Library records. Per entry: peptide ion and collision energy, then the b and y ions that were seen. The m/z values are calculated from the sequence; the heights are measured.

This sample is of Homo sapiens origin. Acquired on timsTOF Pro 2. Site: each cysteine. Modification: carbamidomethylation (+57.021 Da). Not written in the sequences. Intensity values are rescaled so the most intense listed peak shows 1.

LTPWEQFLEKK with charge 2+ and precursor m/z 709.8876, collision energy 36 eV
404.250 / 0.508 (y3),
498.271 / 0.477 (b4),
517.334 / 0.594 (y4),
627.314 / 0.688 (b5),
664.403 / 0.180 (y5),
792.461 / 0.398 (y6),
921.504 / 0.695 (y7),
1015.525 / 0.180 (b8),
1107.583 / 0.258 (y8),
1204.636 / 1.000 (y9),
1272.662 / 0.164 (b10)

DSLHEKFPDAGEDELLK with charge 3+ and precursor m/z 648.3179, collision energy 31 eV
502.324 / 0.308 (y4),
535.251 / 0.853 (b9^2),
543.769 / 1.000 (y10^2),
570.770 / 0.590 (b10^2),
617.304 / 0.878 (y11^2),
721.315 / 0.603 (b13^2),
785.836 / 0.397 (b14^2),
803.415 / 0.346 (y7),
814.402 / 0.635 (y14^2),
874.452 / 0.500 (y8),
989.479 / 0.539 (y9)

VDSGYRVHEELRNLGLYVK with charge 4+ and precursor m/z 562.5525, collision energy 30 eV
538.335 / 0.983 (y9^2),
579.350 / 0.421 (y5),
602.856 / 0.197 (y10^2),
667.377 / 0.399 (y11^2),
678.321 / 0.281 (b6),
721.363 / 0.337 (b12^2),
735.907 / 0.607 (y12^2),
777.389 / 0.343 (b7),
785.441 / 0.466 (y13^2),
863.437 / 1.000 (b15^2),
914.448 / 0.062 (b8),
919.979 / 0.388 (b16^2),
1001.511 / 0.663 (b17^2)

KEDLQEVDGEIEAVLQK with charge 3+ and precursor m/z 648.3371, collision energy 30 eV
275.171 / 0.337 (y2),
307.661 / 0.325 (b5^2),
388.255 / 0.402 (y3),
400.747 / 0.337 (y7^2),
421.716 / 0.296 (b7^2),
465.269 / 0.381 (y8^2),
479.230 / 0.343 (b8^2),
486.256 / 0.062 (b4),
487.324 / 0.258 (y4),
551.293 / 0.284 (y10^2),
558.361 / 0.243 (y5),
572.262 / 0.331 (b10^2),
600.827 / 0.586 (y11^2),
614.314 / 0.246 (b5),
628.804 / 0.314 (b11^2),
687.404 / 0.405 (y6),
728.844 / 0.249 (b13^2),
743.357 / 1.000 (b6),
778.378 / 0.229 (b14^2),
800.488 / 0.211 (y7),
842.425 / 0.296 (b7),
843.433 / 0.100 (y15^2),
929.530 / 0.417 (y8),
957.452 / 0.311 (b8),
986.552 / 0.279 (y9),
1014.474 / 0.103 (b9),
1101.579 / 0.205 (y10),
1143.516 / 0.446 (b10),
1200.647 / 0.176 (y11),
1256.600 / 0.305 (b11),
1329.690 / 0.144 (y12),
1555.749 / 0.229 (b14)

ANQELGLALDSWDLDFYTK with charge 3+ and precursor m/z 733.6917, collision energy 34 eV
411.224 / 0.922 (y3),
443.188 / 1.000 (b4),
558.292 / 0.589 (y4),
786.403 / 0.922 (y6),
797.415 / 0.468 (b8),
901.430 / 0.851 (y7),
1087.510 / 0.610 (y8),
1289.568 / 0.376 (y10),
1473.690 / 0.418 (y12)

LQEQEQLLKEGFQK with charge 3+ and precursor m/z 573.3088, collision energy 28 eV
425.245 / 0.431 (y7^2),
479.261 / 0.204 (y4),
499.251 / 0.287 (b4),
545.816 / 0.549 (y9^2),
608.304 / 0.179 (y5),
610.338 / 0.151 (y10^2),
620.333 / 0.287 (b10^2),
628.294 / 0.174 (b5),
674.367 / 0.227 (y11^2),
736.399 / 0.295 (y6),
738.888 / 1.000 (y12^2),
756.352 / 0.171 (b6),
786.407 / 0.237 (b13^2),
802.918 / 0.239 (y13^2),
849.483 / 0.108 (y7),
869.436 / 0.098 (b7),
962.567 / 0.151 (y8),
982.520 / 0.199 (b8),
1090.625 / 0.239 (y9),
1219.668 / 0.023 (y10)

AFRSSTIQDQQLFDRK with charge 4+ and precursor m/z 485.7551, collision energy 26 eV
375.214 / 0.566 (b3),
418.241 / 0.283 (y3),
446.238 / 0.580 (b8^2),
467.759 / 0.453 (y7^2),
525.272 / 0.590 (y8^2),
549.278 / 0.401 (b5),
565.309 / 0.330 (y4),
589.302 / 0.873 (y9^2),
645.844 / 0.599 (y10^2),
650.326 / 0.656 (b6),
678.393 / 1.000 (y5),
763.410 / 0.349 (b7),
806.452 / 0.580 (y6),
934.510 / 0.523 (y7),
1049.537 / 0.278 (y8),
1134.554 / 0.288 (b10)

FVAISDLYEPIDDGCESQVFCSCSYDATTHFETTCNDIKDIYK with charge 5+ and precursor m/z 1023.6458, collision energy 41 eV
318.181 / 1.000 (b3),
423.260 / 0.210 (y3),
431.265 / 0.413 (b4),
518.297 / 0.425 (b5),
633.324 / 0.419 (b6),
746.408 / 0.174 (b7),
909.472 / 0.455 (b8),
1038.514 / 0.467 (b9),
1168.031 / 0.814 (y19^2),
1168.567 / 0.910 (y9),
1248.651 / 0.222 (b11),
1335.078 / 0.952 (y22^2),
1415.094 / 0.527 (y23^2),
1488.628 / 0.383 (y24^2)

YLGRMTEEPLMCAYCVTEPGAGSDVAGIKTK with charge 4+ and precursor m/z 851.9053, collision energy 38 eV
489.340 / 0.567 (y4),
490.277 / 0.473 (b4),
539.255 / 0.821 (b9^2),
595.797 / 0.761 (b10^2),
600.833 / 1.000 (y13^2),
617.398 / 0.518 (y6),
661.318 / 0.970 (b11^2),
665.354 / 0.582 (y14^2),
715.878 / 0.418 (y15^2),
716.466 / 0.502 (y7),
722.365 / 0.299 (b6),
741.333 / 0.751 (b12^2),
765.412 / 0.463 (y16^2),
776.852 / 0.284 (b13^2),
831.493 / 0.433 (y8),
845.427 / 0.647 (y17^2),
851.408 / 0.502 (b7),
858.383 / 0.428 (b14^2),
926.959 / 0.537 (y18^2),
962.478 / 0.418 (y19^2),
975.547 / 0.408 (y10),
980.451 / 0.433 (b8),
987.933 / 0.358 (b16^2),
1042.493 / 0.542 (y20^2),
1103.605 / 0.687 (y12),
1108.013 / 0.333 (y21^2),
1190.587 / 0.687 (b10),
1200.658 / 0.050 (y13),
1244.044 / 0.224 (b22^2),
1321.628 / 0.323 (b11),
1329.701 / 0.458 (y14),
1430.749 / 0.423 (y15),
1481.659 / 0.154 (b12),
1552.696 / 0.050 (b13)